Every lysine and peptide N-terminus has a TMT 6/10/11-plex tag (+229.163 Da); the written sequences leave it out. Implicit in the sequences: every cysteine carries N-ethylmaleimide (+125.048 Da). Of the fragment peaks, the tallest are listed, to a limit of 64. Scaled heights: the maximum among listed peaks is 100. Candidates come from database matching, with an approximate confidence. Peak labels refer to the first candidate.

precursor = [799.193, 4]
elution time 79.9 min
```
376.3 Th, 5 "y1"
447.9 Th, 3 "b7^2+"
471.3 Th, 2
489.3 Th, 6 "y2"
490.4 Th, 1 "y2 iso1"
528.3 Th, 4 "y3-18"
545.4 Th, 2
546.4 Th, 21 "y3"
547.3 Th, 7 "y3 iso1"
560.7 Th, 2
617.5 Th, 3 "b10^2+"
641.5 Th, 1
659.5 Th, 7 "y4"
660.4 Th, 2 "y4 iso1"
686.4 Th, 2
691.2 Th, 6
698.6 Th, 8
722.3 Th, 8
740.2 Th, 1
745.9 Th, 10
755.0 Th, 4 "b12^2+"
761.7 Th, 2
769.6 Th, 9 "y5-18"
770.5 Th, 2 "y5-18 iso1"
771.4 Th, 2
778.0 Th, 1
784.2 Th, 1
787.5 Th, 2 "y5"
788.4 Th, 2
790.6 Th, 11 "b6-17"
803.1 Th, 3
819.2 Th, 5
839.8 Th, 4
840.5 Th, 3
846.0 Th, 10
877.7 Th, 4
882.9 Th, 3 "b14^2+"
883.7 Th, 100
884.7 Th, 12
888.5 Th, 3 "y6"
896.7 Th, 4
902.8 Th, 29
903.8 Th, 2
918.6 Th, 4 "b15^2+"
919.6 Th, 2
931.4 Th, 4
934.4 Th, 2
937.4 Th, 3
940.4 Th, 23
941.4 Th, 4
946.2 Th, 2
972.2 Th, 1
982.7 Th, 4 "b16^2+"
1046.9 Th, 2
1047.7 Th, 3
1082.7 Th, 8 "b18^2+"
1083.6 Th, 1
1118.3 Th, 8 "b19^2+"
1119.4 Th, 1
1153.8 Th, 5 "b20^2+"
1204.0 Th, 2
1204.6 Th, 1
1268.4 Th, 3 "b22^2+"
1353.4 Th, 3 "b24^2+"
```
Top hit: AAGHQLSPELFQQQAQEAAATQLGLK
Estimated probability: 99%
Other candidates: none found
Modifications: only the fixed ones | Monoisotopic mass: 3192.7297 Da | Bonds covered: 14 of 25 | Organism: Mus musculus | Measured neutral mass: 3192.743 Da

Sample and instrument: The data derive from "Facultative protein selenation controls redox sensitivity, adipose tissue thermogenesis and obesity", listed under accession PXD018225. Source organism: Mus musculus. The proteins were cleaved with trypsin. Instrument and fragmentation method: LTQ Orbitrap Velos, CID. Fragment m/z values are accurate only to about 0.5.